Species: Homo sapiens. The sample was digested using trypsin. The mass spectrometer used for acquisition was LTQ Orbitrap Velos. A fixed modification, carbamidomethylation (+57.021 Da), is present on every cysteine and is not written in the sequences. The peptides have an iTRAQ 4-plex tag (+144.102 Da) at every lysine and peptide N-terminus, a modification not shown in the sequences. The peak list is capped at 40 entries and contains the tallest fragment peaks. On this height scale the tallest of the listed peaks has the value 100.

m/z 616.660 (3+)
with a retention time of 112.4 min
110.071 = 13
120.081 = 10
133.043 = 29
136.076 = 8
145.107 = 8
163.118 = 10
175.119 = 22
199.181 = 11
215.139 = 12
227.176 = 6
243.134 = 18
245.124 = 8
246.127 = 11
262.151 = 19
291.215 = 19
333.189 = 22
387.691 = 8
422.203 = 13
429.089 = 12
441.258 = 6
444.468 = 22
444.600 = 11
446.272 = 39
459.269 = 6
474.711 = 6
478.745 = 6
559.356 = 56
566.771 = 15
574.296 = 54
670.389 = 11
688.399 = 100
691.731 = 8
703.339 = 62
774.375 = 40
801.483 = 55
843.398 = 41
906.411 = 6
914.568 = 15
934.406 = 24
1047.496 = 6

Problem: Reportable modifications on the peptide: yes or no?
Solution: Nope.

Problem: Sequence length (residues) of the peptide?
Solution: 16 amino acid residues.

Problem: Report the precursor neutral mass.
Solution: 1846.958 Da; that is (m/z − 1.00728) times 3.

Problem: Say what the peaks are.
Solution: 175.119 y1 +R, 262.151 y2 +S, 333.189 y3 +A, 446.272 y4 +L, 559.356 y5 +I, 688.399 y6 +E, 801.483 y7 +I, 914.568 y8 +L, 459.269 b4, 574.296 b5 +D, 703.339 b6 +E, 774.375 b7 +A, 934.406 b8 +C, 1047.496 b9 +L, 245.124 y2-NH3, 670.389 y6-H2O, 441.258 b4-H2O, 906.411 a8, 199.181 int LI-CO, 215.139 int IE-CO, 227.176 int LI, 243.134 int IE, 133.043 imm. C(cam)

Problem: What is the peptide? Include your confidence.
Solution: GVGTDEACLIEILASR, 99%